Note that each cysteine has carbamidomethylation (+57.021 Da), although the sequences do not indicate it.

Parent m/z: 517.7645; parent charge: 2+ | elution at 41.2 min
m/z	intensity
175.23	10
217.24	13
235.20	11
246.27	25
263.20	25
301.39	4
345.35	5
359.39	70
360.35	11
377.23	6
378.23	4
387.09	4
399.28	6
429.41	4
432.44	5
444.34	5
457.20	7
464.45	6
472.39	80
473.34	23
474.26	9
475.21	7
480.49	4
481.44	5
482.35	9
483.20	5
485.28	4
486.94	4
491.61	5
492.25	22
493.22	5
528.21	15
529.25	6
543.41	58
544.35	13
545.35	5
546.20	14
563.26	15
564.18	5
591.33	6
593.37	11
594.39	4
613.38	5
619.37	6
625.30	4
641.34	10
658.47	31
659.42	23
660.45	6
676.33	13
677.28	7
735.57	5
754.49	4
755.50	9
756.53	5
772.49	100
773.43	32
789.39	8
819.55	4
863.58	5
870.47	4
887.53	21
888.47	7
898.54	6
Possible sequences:
1) FDNDALLAR (prob. 0.99)
Chemical formula: C45H71N13O15; Theoretical neutral mass: 1033.5193 Da; Explained intensity: 75%; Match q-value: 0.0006; Protein: Acetyl-coenzyme A carboxylase carboxyl transferase subunit alpha (accA, Q88MG4); Protein's organism: Pseudomonas putida; Stretches of unproven order: none
Explained peaks: 175.23 y1, 246.27 y2, 359.39 y3, 472.39 y4, 543.41 y5, 658.47 y6, 772.49 y7, 887.53 y8, 444.34 y8^2, 263.20 b2, 377.23 b3, 492.25 b4, 563.26 b5, 676.33 b6, 789.39 b7, 641.34 y6-17, 754.49 y7-18, 755.50 y7-17, 870.47 y8-17, 546.20 b5-17, 235.20 a2, 360.35 y3+i, 473.34 y4+i, 493.22 b4+i, 544.35 y5+i, 564.18 b5+i, 677.28 b6+i, 756.53 y7-17+i, 773.43 y7+i, 888.47 y8+i

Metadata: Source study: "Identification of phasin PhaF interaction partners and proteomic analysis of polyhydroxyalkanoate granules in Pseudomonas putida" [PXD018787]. The analysed material came from Pseudomonas putida KT2440. The sample: strain: KT2440; material: PHA granules; medium: M63 nitrogen-limited minimal medium with 15 mM sodium octanoate; time: 24 hours; extract: sucrose gradient granule isolation. Digested with trypsin. Instrument and fragmentation method: LTQ Orbitrap Velos, CID. Fragments were measured at unit resolution, so match them within 0.5 m/z.